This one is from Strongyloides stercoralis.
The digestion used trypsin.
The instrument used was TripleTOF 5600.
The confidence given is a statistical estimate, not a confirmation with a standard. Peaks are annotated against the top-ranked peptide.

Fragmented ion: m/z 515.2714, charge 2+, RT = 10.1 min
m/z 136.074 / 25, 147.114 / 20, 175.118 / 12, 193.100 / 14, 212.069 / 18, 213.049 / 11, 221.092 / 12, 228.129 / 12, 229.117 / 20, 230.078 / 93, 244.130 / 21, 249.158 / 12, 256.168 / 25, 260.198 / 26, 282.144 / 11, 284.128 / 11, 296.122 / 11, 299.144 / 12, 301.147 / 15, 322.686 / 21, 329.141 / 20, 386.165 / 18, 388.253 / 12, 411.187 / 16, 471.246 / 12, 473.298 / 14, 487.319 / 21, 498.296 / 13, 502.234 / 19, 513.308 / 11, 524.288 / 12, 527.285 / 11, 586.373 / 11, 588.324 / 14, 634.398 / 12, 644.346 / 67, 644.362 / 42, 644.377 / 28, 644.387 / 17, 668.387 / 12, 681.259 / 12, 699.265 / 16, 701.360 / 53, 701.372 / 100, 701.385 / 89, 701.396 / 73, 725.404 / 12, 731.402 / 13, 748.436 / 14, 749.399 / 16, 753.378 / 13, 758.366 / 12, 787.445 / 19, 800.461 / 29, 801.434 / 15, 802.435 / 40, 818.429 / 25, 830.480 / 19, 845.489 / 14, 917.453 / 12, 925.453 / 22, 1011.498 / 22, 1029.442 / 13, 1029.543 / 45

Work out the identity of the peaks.
175.118  y1
212.069  b2-H2O
213.049  b2-NH3
230.078  b2
301.147  a3
322.686  y5²⁺
329.141  b3
386.165  b4
644.362  y5
701.372  y6
800.461  y7

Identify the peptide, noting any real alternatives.
DNVGPC[Carbamidomethyl]LVR (90%)

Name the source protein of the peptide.
Katanin p80 subunit C-terminal domain-containing protein (A0A0K0EK02), residues 98 to 106.

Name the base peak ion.
The signal at m/z 701.372 corresponds to y6, namely the last 6 residues (GPCLVR), charge 1+.

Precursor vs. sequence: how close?
The m/z should be 515.2609 in theory, so the error is +20.3 ppm.

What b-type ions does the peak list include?
b2, b3 and b4.